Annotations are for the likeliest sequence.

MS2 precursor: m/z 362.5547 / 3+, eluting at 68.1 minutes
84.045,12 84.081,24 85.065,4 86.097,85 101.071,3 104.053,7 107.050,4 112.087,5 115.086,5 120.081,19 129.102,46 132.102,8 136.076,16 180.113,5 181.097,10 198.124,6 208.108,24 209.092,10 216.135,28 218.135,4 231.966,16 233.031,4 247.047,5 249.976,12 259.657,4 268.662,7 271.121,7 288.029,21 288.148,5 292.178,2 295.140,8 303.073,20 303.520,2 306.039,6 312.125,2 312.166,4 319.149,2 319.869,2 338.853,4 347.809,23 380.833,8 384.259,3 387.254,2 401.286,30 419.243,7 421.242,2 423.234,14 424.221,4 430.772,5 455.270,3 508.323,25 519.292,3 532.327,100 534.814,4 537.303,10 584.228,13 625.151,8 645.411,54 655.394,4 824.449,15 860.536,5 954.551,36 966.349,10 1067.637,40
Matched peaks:
m/z 532.33: y4
m/z 86.10: imm. L/I
m/z 645.41: y5
m/z 954.55: b8
m/z 401.29: y3
m/z 216.14: int. SK
m/z 208.11: b2-H2O
m/z 84.08: imm. K-NH3
m/z 824.45: b7-NH3
m/z 423.23: b4-H2O
m/z 84.05: imm. Q-NH3
m/z 209.09: b2-NH3
m/z 537.30: b5-NH3
m/z 295.14: b3-H2O
m/z 132.10: y1
m/z 104.05: imm. M
m/z 268.66: b5-H2O++
m/z 198.12: a2
m/z 112.09: imm. R-NH3
m/z 860.54: y7
m/z 288.15: int. MR
m/z 430.77: y7++
m/z 424.22: b4-NH3
m/z 101.07: a1
m/z 384.26: y3-NH3
m/z 319.87: y8+++
m/z 421.24: b7++
m/z 387.25: y6++
What it could be:
1) QPSKLMRLL | almost certain, 99%
Formula: C48H88N14O12S | Bonds covered: 8 of 8 | Source protein: Mediator of RNA polymerase II transcription subunit 24 (MED24, O75448) | Precursor neutral mass: 1084.642 Da | Residues whose order the peaks leave open: none

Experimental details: The sample was sourced from Homo sapiens. Experimental condition: extract: MHC class I immunoprecipitated peptides. The spectra come from peptides that were not subjected to protease digestion. The peptides were measured on orbitrap.